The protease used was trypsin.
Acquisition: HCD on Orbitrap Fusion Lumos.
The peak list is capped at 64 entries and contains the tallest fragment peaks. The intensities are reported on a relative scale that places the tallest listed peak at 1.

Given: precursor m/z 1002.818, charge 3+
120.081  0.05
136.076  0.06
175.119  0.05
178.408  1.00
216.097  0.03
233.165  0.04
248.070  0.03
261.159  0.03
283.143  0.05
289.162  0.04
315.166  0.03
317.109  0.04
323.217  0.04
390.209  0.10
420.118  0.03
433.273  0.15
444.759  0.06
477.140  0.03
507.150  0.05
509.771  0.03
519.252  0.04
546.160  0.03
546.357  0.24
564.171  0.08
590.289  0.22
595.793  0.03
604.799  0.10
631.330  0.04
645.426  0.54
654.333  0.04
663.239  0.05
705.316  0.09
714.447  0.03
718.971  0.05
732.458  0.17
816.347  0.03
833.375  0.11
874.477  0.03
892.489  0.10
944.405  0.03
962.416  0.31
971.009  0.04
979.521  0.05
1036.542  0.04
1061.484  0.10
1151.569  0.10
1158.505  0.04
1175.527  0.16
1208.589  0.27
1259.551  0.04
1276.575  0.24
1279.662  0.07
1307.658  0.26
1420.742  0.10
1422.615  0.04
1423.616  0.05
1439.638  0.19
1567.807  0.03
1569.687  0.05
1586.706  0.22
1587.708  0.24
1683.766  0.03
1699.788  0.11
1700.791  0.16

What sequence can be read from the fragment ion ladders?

With a charge of 3+, the precursor at m/z 1002.818 amounts to 3005.432 Da as a neutral molecule.

y fragments, read from the C-terminus, starting with one water and one proton (19.018):
y1 175.119: +156.101 = R
y2 289.162: +114.043 = N
y3 390.209: +101.047 = T
y4 519.252: +129.043 = E
y5 590.289: +71.037 = A
y6 705.316: +115.027 = D
y7 833.375: +128.059 = Q
y8 962.416: +129.041 = E
y9 1061.484: +99.068 = V
y10 1175.527: +114.043 = N
y11 1276.575: +101.048 = T
y12 1439.638: +163.063 = Y
y13 1586.706: +147.068 = F
y14 1699.788: +113.082 = L/I
What is left from the last y ion to MH+: 1306.65 = residues not identified by this step

b ladder (N-terminus first), start = proton (1.007):
b1 433.273: +432.266 = Q with the terminal +304.21
b2 546.357: +113.084 = L/I
b3 645.426: +99.069 = V
b4 732.458: +87.032 = S
b5 892.489: +160.031 = C(+57.02)
b6 979.521: +87.032 = S
b7 1036.542: +57.021 = G
b8 1151.569: +115.027 = D
b9 1208.589: +57.020 = G
b10 1307.658: +99.069 = V
b11 1420.742: +113.084 = L/I
b12 1567.807: +147.065 = F

The peptide assignment is [TMTpro]-QIVSC[Carbamidomethyl]SGDGVIFYTNVEQDAETNR, for which the calculated mass is 3005.436 Da. The mass differences alone cannot distinguish L from I.

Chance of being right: 99%
Peak annotations: 175.119 is y1 +R; 289.162 is y2 +N; 390.209 is y3 +T; 519.252 is y4 +E; 590.289 is y5 +A; 705.316 is y6 +D; 833.375 is y7 +Q; 962.416 is y8 +E; 1061.484 is y9 +V; 1175.527 is y10 +N; 1276.575 is y11 +T; 1439.638 is y12 +Y; 1586.706 is y13 +F; 1699.788 is y14 +I; 433.273 is b1 +[TMTpro]-Q; 546.357 is b2 +I; 645.426 is b3 +V; 732.458 is b4 +S; 892.489 is b5 +C[Carbamidomethyl]; 979.521 is b6 +S; 1036.542 is b7 +G; 1151.569 is b8 +D; 1208.589 is b9 +G; 1307.658 is b10 +V; 1420.742 is b11 +I; 1567.807 is b12 +F; 816.347 is y7-NH3; 944.405 is y8-H2O; 1158.505 is y10-NH3; 1259.551 is y11-NH3; 1422.615 is y12-NH3; 1569.687 is y13-NH3; 714.447 is b4-H2O; 874.477 is b5-H2O; 1279.662 is a10; 216.097 is int(TN); 233.165 is int(IF-CO); 248.070 is int(SC[Carbamidomethyl]); 261.159 is int(IF); 315.166 is int(TNV); 317.109 is int(SGDG); 420.118 is int(C[Carbamidomethyl]SGD); 120.081 is Imm-F; 136.076 is Imm-Y; 1423.616 is y12-NH3 13C; 1587.708 is y13 13C; 1700.791 is y14 13C